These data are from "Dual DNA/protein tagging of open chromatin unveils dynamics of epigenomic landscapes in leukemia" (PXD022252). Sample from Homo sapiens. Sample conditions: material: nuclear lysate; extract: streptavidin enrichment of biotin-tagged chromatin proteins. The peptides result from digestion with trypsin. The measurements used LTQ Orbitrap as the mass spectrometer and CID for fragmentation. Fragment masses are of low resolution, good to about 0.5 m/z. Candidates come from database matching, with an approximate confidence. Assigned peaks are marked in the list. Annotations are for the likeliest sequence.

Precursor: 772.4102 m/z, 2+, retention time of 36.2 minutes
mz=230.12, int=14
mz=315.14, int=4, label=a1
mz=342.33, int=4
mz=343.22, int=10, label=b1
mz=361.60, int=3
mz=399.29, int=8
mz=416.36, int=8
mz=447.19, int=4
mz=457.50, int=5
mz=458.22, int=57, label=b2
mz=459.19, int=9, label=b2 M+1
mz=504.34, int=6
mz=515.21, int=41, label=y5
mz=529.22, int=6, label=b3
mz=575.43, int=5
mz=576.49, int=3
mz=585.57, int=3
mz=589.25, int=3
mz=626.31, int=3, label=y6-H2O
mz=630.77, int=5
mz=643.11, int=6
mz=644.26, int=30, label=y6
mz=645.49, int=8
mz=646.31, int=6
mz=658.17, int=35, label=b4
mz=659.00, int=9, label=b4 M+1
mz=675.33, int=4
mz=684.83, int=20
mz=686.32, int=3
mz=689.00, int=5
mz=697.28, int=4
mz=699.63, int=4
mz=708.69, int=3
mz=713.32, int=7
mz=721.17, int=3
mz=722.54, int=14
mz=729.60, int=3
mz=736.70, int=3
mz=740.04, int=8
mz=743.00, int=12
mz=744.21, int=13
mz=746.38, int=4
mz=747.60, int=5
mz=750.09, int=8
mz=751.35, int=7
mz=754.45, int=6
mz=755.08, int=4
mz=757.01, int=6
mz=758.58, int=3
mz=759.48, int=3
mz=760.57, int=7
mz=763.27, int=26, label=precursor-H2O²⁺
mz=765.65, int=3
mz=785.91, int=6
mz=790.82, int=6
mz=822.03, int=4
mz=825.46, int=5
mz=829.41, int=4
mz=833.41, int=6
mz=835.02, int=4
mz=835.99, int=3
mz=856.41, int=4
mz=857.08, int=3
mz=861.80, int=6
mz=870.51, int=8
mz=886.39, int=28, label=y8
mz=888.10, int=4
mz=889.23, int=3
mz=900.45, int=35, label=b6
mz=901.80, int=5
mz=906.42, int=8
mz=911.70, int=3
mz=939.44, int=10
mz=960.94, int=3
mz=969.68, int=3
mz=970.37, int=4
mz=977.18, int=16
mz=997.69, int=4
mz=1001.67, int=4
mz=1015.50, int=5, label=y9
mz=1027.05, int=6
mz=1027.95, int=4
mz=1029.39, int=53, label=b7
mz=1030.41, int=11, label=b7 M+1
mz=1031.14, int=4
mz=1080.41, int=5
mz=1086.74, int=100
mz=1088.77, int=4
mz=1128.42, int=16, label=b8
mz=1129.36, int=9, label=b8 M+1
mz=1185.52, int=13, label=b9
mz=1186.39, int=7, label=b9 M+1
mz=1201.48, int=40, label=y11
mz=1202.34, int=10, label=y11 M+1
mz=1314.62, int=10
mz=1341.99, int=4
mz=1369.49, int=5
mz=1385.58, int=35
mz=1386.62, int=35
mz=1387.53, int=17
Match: (tmt)-IDAELEEVGPSR, very high
Calculated monoisotopic mass: 1542.8092 Da | Bonds covered: 8 of 11 | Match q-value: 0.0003 | Organism: Homo sapiens | Precursor neutral mass: 1542.806 Da | Residues whose order the peaks leave open: L5-E6, P10-R12